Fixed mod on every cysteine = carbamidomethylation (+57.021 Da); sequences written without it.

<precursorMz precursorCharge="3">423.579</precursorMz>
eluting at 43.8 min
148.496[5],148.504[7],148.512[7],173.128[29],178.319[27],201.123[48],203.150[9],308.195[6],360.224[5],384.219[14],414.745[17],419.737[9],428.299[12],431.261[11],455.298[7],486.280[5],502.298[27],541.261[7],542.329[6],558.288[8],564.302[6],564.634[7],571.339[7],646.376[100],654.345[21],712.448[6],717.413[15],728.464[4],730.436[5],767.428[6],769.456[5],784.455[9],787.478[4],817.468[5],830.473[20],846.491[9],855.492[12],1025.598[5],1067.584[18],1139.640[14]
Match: KGEPELLAAVNK
Match confidence: 0.99
Molecular formula: C56H97N15O18; Theoretical neutral mass: 1267.7136 Da; Observed mass: 1267.715 Da
Ions assigned: y3 360.224, y4 431.261, y5 502.298, y6++ 308.195, y7 728.464, z5 486.280, z7 712.448, z10 1067.584, b5 541.261, b6 654.345, b7 767.428, b7++ 384.219, b8++ 419.737, c2 203.150, c5 558.288, c7 784.455, c8 855.492, c10 1025.598, c11 1139.640

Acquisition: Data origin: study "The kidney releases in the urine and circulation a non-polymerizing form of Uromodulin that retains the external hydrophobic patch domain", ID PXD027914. Recorded for this sample: organism: Homo sapiens; method: Orbitrap Fusion Lumos, trypsin digest, EThcD. Digestion of the proteins employed trypsin. Precursors were fragmented using EThcD.